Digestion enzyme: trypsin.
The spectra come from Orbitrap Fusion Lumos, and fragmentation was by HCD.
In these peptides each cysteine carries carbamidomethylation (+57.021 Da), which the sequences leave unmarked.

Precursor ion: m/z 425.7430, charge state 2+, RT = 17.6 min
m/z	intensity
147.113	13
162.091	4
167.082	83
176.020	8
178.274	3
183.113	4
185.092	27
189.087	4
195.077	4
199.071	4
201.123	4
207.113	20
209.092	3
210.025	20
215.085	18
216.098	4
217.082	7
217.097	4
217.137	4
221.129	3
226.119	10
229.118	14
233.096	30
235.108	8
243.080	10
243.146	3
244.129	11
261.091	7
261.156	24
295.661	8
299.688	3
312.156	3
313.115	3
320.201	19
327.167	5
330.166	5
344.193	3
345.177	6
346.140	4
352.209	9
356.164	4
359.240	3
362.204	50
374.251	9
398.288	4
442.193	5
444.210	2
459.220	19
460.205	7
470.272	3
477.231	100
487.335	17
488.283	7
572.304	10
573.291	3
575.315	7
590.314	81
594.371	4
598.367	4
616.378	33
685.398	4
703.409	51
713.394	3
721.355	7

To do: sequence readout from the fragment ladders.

Taking the precursor at m/z 425.7430 with its charge of 2+, we get a neutral mass of 849.471 Da.

y series, read from the C-terminus, beginning at water plus a proton (19.018):
y1 147.113: +128.095 = K
y3 374.251: +227.138 = tentatively A + R, or L/I + N, or Q + V, order unknown
y4 487.335: +113.084 = L/I
y5 616.378: +129.043 = E
y6 703.409: +87.031 = S
Difference between MH+ and the last y ion: 147.07 = F

From the N-terminus, the b series, with one proton (1.007) as its origin:
b2 235.108: +234.101 = tentatively A + Y, or F + S, or H + P, order unknown
b4 477.231: +242.123 = tentatively E + L/I, or K + N, order unknown
MH+ minus water minus the last b ion: 355.24 = a gap (residues unknown)

What the steps support is FSEL[227.138 Da]K; they leave the rest open. L stands for leucine or isoleucine, which have the same mass.

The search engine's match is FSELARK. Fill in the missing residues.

227.138 = AR (calculated 227.138)
The whole peptide comes to 849.471 Da, against 849.471 measured.

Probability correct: 99%
Peak labels:
147.113 → y1
207.113 → a2
217.097 → b2-18
235.108 → b2
299.688 → y5-18^2
312.156 → SEL-18 internal
330.166 → SEL internal
346.140 → b3-18
352.209 → y6^2
374.251 → y3
459.220 → b4-18
470.272 → ELAR internal
477.231 → b4
487.335 → y4
598.367 → y5-18
616.378 → y5
685.398 → y6-18
703.409 → y6